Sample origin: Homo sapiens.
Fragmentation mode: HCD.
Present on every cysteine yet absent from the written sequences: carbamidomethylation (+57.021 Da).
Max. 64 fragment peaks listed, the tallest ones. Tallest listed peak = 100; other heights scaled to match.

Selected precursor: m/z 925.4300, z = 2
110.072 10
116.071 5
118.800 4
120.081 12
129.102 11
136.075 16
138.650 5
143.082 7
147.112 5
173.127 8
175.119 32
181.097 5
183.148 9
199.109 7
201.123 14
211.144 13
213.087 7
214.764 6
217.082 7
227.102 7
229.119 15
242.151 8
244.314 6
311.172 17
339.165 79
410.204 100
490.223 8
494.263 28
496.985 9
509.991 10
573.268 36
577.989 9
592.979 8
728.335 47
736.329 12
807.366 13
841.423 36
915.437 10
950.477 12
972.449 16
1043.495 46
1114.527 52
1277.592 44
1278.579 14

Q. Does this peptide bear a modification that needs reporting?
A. Yes: cyclisation to pyroglutamate on the N-terminus.

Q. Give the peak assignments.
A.
- y1 +R, 175.12
- y6, 728.34
- y7 +L, 841.42
- y8 +M, 972.45
- y9 +A, 1043.50
- y10 +A, 1114.53
- y11 +Y, 1277.59
- b3 +[Gln->pyro-Glu]-QNL, 339.17
- b4 +A, 410.20
- b5 +Y, 573.27
- b6 +Y, 736.33
- b7 +A, 807.37
- a3, 311.17
- internal AA, 143.08
- immonium H, 110.07
- immonium Y, 136.08

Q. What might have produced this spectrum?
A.
1. [Gln->pyro-Glu]-QNLAYYAAMLGEEHTR (confidence 99%)

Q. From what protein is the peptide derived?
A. Prolyl 3-hydroxylase 1 (P3H1, Q32P28), residues 339 to 354.

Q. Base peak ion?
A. The ion b4 accounts for m/z 410.204: the first 4 residues (QNLA), charge 1+.

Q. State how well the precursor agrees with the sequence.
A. Theoretical m/z = 925.4305, thus error = -0.6 ppm.